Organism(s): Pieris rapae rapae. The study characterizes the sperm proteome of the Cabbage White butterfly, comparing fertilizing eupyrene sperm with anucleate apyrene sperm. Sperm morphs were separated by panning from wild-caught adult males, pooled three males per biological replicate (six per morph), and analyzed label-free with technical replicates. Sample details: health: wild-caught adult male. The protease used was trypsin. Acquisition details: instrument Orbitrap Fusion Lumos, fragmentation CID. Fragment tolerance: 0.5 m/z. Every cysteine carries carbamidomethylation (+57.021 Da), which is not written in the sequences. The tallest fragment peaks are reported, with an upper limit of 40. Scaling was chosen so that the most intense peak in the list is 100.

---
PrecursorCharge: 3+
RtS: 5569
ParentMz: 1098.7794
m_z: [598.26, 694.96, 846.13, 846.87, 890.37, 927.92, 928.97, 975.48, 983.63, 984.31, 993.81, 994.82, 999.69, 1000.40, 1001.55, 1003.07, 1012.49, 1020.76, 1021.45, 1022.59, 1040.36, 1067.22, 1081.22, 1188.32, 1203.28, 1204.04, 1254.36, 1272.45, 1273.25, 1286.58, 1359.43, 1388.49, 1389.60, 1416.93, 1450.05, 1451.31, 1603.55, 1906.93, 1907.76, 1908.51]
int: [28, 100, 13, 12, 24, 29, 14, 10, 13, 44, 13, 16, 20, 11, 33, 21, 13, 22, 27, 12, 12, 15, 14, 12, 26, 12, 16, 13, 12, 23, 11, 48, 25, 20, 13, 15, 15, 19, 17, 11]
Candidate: SYNVDGSCEAGNWYSSEPCQICYCIFK
How sure: strong
Other candidates: n/a
Modified residues: only the fixed ones
Molecular formula: C141H200N36O48S4
Calculated monoisotopic mass: 3293.3199 Da
Share of listed intensity explained: 47%
Bond coverage: 6 of 26
Protein: Pacifastin domain-containing protein (PMACD_LOCUS7786, A0A821ST12)
Fragment annotation:
* 694.96 = y10 2+
* 846.13 = b15 2+ or y13 2+
* 890.37 = y6
* 927.92 = y14 2+
* 984.31 = a9
* 1020.76 = y15 2+
* 1203.28 = b21 2+
* 1254.36 = b12
* 1286.58 = y20 2+
* 1388.49 = y10
* 1389.60 = y10 isotope
* 1603.55 = b14